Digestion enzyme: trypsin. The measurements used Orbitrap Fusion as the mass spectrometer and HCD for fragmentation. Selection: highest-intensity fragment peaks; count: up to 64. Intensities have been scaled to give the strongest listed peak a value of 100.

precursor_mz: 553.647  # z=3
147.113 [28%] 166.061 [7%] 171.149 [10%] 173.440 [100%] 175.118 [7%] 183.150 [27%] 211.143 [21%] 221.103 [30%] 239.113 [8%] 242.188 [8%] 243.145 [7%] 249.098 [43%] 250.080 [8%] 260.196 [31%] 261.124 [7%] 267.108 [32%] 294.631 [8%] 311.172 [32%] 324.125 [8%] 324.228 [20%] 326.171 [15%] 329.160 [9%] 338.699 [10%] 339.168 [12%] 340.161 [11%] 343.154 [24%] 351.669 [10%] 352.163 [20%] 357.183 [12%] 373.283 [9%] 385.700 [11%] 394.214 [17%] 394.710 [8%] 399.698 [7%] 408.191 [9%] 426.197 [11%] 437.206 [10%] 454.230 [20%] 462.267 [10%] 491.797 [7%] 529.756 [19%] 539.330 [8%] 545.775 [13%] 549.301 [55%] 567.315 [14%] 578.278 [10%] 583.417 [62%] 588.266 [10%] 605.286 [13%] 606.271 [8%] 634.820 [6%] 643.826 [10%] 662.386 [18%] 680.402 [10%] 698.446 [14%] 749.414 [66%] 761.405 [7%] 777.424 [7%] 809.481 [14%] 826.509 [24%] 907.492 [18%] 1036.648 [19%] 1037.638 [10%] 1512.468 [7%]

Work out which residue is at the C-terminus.
Lysine, symbol K.

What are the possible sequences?
#1 EHGGKNPLQDPLILK	confident, 99%

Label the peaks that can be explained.
y5 583.42
b2-H2O 249.10
b2 267.11
y2 260.20
y1 147.11
y7 826.51
PLQD internal 454.23
b7-NH3++ 352.16
PLI internal 324.23
b10-H2O++ 529.76
y9 1036.65
DPL internal 326.17
y7-NH3 809.48
y6 698.45
b6-H2O 605.29
b11-H2O++ 578.28
b12++ 643.83
b7-H2O++ 351.67
y3 373.28
b6-NH3 606.27
b3 324.13
a2 239.11
y2-H2O 242.19
GGK internal 243.15
b12-H2O++ 634.82

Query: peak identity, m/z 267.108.
m/z 267.108 is labelled b2, which refers to the first 2 residues (EH), charge 1+.

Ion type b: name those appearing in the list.
b2, b3 and b12.

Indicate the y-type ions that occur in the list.
y1, y2, y3, y5, y6, y7 and y9.

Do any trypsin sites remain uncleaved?
Number missed: 1, directly after K5.